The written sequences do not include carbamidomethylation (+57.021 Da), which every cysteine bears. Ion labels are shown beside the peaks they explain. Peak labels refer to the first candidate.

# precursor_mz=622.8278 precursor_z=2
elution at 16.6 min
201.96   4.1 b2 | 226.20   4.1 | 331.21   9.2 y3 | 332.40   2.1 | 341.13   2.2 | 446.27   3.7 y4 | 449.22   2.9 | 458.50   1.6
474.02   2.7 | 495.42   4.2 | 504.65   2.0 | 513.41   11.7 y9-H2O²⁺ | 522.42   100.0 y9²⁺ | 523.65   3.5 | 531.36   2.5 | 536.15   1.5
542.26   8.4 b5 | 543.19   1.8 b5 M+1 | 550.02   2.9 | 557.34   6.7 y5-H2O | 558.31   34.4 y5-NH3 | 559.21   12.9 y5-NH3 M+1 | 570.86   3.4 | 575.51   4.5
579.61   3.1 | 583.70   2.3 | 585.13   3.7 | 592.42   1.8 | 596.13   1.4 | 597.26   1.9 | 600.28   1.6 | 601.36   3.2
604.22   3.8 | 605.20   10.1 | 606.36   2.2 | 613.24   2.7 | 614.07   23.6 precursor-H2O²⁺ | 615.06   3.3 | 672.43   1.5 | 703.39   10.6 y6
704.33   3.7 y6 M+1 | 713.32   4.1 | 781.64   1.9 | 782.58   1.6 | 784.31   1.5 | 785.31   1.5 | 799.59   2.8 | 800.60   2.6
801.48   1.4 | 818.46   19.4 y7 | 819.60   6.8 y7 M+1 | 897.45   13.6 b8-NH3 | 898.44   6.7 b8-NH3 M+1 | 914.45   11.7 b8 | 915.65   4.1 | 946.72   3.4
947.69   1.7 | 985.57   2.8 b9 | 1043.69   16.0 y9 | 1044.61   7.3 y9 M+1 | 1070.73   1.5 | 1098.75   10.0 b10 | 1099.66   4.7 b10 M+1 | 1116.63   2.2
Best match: SNPKDKEDALK (0.99)
Elemental formula: C52H89N15O20
Calculated mass: 1243.6408 Da
Precursor mass error: +0.2 ppm
Share of listed intensity explained: 74%
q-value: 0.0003
Observed mass: 1243.641 Da

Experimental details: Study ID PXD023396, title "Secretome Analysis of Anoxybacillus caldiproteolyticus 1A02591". Organism(s): Thermaerobacillus caldiproteolyticus. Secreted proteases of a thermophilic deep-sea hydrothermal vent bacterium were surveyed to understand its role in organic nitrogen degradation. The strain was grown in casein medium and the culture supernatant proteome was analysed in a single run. The protease used was trypsin. Fragmentation: CID; instrument: LTQ Orbitrap Elite. Fragment m/z values are accurate only to about 0.5.